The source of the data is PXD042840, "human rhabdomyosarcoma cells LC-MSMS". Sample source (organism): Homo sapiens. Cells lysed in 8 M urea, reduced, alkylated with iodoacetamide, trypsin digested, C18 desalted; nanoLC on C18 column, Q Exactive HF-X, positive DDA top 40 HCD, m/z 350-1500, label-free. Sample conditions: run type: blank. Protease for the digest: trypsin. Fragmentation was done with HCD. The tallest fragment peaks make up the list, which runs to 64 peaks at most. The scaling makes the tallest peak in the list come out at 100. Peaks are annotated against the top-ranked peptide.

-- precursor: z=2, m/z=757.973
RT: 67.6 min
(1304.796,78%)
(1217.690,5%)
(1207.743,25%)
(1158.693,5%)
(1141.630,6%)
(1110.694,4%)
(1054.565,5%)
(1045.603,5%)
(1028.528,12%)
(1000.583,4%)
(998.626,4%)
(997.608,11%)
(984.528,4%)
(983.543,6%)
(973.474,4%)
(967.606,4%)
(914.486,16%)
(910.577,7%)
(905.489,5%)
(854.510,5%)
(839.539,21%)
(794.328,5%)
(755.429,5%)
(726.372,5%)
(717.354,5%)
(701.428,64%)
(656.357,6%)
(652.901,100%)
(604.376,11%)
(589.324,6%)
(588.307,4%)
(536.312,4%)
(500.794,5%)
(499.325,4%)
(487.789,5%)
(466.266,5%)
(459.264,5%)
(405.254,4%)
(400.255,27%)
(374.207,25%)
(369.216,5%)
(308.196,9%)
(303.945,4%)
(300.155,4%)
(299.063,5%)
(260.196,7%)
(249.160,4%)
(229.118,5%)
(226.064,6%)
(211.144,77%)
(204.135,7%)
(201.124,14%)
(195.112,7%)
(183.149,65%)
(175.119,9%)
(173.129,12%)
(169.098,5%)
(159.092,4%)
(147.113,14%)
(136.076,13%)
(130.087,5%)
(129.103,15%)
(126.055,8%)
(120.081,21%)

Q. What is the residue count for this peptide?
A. Residues: 16.

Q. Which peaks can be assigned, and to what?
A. 147.113: y1 +K, 260.196: y2 +L, 839.539: y9, 910.577: y10 +A, 997.608: y11 +S, 1110.694: y12 +L, 1207.743: y13 +P, 604.376: y13++, 1304.796: y14 +P, 652.901: y14++, 701.428: y15++ +P, 211.144: b2 +LP, 308.196: b3 +P, 405.254: b4 +P, 1000.583: b11, 129.103: y1-H2O, 130.087: y1-NH3, 854.510: b9-H2O, 183.149: a2, 169.098: int AP, 173.129: int LS-CO, 195.112: int PP, 201.124: int LS, 369.216: int PLSA, 466.266: int PPLSA

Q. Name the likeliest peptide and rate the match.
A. {"LPPPLSAPVAGLAALK": "99%"}
Another precursor seems to contribute: RTPMGIVLDALEQQEEGINR, charge 3, m/z 757.06; its peaks: 175.119: y1, 588.307: y5, 656.357: b6, 717.354: y6, 755.429: b7, 973.474: y8